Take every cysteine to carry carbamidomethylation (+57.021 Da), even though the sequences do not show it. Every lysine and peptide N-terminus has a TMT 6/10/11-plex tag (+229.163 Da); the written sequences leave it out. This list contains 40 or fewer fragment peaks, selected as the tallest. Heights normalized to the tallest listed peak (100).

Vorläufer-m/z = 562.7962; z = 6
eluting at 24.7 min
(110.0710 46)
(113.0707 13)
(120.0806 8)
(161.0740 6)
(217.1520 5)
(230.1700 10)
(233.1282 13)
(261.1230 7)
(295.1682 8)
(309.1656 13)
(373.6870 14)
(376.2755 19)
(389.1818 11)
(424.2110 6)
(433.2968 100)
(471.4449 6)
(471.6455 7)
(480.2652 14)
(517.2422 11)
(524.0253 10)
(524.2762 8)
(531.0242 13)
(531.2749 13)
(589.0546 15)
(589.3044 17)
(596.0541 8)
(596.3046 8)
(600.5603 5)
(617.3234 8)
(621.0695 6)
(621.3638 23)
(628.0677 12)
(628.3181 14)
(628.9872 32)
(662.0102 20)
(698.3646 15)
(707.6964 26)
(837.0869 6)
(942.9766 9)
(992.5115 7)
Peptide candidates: {"SYHETGEIHKEDVHPYQIEGMGK": "firm"}
PTMs: only the fixed ones | Formula: C141[13C]12H234N35[15N]3O45S | Intensity explained: 67% | Cleavages seen: 12 of 22 | Observed mass: 3370.734 Da | Order not fixed by the main ion series: S1-Y2, G6-E7, I8-D12, P15-Q17, I18-E19, G20-M21
Fragment matches: immonium H at 110.0710; y2^2 at 217.1520; intact tag at 230.1700; int. PY-CO at 233.1282; int. PY at 261.1230; b3^2 at 309.1656; b4^2 at 373.6870; y1 at 376.2755; int. PYQ at 389.1818; b5^2 at 424.2110; y2 at 433.2968; b2 at 480.2652; b7^2 at 517.2422; b3 at 617.3234; y4 at 621.3638; b12^3 at 628.9872; b13^3 at 662.0102; b14^3 at 707.6964; b17^3 at 837.0869; b12^2 at 942.9766; b13^2 at 992.5115

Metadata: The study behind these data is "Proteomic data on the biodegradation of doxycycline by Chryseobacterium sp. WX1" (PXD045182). In terms of species, the sample is from Chryseobacterium sp. P567. The sample: strain: WX1; material: cells; time: 24 h; medium: doxycycline degradation medium. The protease here was trypsin. Acquisition: HCD on Orbitrap Exploris 480.